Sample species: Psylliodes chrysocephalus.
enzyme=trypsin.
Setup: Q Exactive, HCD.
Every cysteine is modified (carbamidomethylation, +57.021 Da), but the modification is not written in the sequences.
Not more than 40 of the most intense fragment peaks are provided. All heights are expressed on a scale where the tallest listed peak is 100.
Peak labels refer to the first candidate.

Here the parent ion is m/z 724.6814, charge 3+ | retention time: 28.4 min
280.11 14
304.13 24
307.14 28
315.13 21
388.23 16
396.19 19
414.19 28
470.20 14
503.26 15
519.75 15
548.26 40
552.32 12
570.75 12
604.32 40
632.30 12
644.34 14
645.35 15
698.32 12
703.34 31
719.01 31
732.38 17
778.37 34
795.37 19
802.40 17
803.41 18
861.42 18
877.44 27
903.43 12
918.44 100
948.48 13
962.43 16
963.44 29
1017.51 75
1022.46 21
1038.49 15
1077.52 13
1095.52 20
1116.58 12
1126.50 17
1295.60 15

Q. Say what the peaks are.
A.
307.14  y2 +CK
470.20  y3 +Y
698.32  y5 +DI
1038.49  y8 +PDK
519.75  y8(2+)
1095.52  y9 +G
548.26  y9(2+)
1295.60  y11 +AE
1022.46  y18(2+)
778.37  b7
877.44  b8 +V
948.48  b9 +A
1077.52  b10 +E
795.37  b15(2+)
719.01  precursor-17(3+)

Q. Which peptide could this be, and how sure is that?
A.
* KGLDSYNVAEGPDKDIYCK, 99%

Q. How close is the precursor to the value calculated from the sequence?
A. Calculated m/z 724.6808 implies an error of +0.9 ppm.